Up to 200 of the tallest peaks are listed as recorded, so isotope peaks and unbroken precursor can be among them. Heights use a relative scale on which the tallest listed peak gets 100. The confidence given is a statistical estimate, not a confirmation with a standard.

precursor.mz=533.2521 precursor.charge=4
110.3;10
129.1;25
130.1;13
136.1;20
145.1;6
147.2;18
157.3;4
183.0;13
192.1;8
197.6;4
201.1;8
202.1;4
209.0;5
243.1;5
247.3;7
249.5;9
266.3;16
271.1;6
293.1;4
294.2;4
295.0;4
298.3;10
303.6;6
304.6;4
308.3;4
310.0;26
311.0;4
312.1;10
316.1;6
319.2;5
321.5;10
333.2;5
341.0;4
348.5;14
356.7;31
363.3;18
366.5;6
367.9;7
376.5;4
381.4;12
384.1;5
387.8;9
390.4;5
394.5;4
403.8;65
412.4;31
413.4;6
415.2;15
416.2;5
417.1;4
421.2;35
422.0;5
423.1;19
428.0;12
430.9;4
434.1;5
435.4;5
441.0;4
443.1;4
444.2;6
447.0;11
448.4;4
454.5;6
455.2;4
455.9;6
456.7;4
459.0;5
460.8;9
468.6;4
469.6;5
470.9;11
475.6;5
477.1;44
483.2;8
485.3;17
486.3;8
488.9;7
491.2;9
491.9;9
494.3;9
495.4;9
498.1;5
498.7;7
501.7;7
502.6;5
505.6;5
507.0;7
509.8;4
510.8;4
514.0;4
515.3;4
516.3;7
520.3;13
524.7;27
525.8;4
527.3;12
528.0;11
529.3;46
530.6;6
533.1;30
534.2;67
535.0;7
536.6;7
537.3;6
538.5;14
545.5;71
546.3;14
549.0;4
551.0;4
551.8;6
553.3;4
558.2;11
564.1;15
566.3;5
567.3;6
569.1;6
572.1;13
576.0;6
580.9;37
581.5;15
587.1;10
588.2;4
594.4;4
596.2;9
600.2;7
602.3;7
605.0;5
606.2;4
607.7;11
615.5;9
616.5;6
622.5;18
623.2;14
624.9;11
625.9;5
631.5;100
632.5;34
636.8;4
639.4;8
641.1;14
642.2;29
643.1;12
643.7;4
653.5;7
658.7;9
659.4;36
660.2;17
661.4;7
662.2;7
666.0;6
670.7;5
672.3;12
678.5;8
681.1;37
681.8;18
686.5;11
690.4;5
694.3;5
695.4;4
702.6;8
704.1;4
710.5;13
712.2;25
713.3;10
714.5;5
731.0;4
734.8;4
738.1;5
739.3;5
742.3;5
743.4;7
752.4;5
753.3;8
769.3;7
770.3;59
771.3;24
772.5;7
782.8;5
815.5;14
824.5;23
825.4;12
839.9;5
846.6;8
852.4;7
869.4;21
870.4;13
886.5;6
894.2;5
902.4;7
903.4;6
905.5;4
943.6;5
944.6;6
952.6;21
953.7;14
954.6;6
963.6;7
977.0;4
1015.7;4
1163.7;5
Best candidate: [-17.0265]-QYHDDQVTAHKNATDLYK
Est. probability: 0.99
Molecular formula: C93H136N26O32
Mass error: -1.0 ppm
Source protein: DUF305 domain-containing protein (BK022_13360, A0A1S1P4R1)
Location: 128-145
Protein's organism: Methylorubrum extorquens
Precursor neutral mass: 2128.979 Da
Residues the ladder does not order: Q1-D4, D15-Y17
Marked peaks:
136.1	immonium Y
147.2	y1
477.1	y8++
520.3	y4-H2O
527.3	b4
538.5	y4
545.5	y9++
580.9	y10++
631.5	y11++
639.4	y5
642.2	b5
643.1	b5 13C
681.1	y12++
710.5	y6
770.3	b6
771.3	b6 13C
824.5	y7
825.4	y7 13C
869.4	b7
870.4	b7 13C
952.6	y8
953.7	y8 13C

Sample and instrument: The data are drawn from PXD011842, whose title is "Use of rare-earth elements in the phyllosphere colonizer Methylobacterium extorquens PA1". Sample species: Methylorubrum extorquens PA1. Conditions of this sample: strain: PA1; material: bacterial cells; setting: in planta (Arabidopsis thaliana phyllosphere). Protease: trypsin. Data were collected with HCD fragmentation on Orbitrap Fusion. Low-resolution MS/MS; allow 0.5 m/z on fragment masses.